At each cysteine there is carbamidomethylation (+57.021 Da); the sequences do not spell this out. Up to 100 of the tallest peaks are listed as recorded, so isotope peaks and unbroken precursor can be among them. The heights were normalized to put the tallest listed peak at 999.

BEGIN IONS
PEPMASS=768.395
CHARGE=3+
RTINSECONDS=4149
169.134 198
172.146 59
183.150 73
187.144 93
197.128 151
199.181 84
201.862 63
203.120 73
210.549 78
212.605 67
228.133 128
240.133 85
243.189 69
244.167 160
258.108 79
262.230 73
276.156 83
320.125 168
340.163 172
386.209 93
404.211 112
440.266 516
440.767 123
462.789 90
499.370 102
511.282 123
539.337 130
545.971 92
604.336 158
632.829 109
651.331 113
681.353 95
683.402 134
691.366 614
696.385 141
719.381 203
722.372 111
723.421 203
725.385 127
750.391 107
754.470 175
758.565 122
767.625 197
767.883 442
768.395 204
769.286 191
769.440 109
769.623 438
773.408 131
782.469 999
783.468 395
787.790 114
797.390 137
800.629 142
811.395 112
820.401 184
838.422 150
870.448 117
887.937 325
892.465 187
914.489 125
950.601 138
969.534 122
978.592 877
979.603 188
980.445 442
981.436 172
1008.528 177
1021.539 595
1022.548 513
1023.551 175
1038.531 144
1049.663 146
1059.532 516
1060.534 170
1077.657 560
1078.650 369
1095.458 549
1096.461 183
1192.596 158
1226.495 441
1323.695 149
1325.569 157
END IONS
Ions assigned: int VP-CO = 169.134 | int VP = 197.128 | int VQ = 228.133 | int QE = 258.108 | y2 = 276.156 | y3-H2O = 386.209 | y3 = 404.211 | b8^2 = 440.266 | b8^2 iso1 = 440.767 | b10^2 = 539.337 | y5 = 604.336 | b6 = 683.402 | y6 = 691.366 | a7 = 754.470 | precursor^3 = 768.395 | b7 = 782.469 | b7 iso1 = 783.468 | y7 = 820.401 | a9 = 950.601 | b9 = 978.592 | b9 iso1 = 979.603 | y8 = 980.445 | a10 = 1049.663 | b10 = 1077.657 | y9 = 1095.458 | y9 iso1 = 1096.461 | y10 = 1226.495 | y11 = 1325.569
ID: AWLRGVVPVVMDCESTVQEK, probable
PTMs: only the fixed ones
Elemental formula: C100H163N27O31S2
Explained intensity: 47%
Species: Homo sapiens
Precursor neutral mass: 2302.163 Da
Residues the ladder does not order: A1-V6, T16-V17, E19-K20

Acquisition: The material is from Homo sapiens. Sample conditions: strain: U2OS; treatment: hydroxyurea; time: 2 h; extract: His10-SUMO-2 conjugate purification (denaturing). Digestion enzyme: trypsin. The data were collected using HCD fragmentation.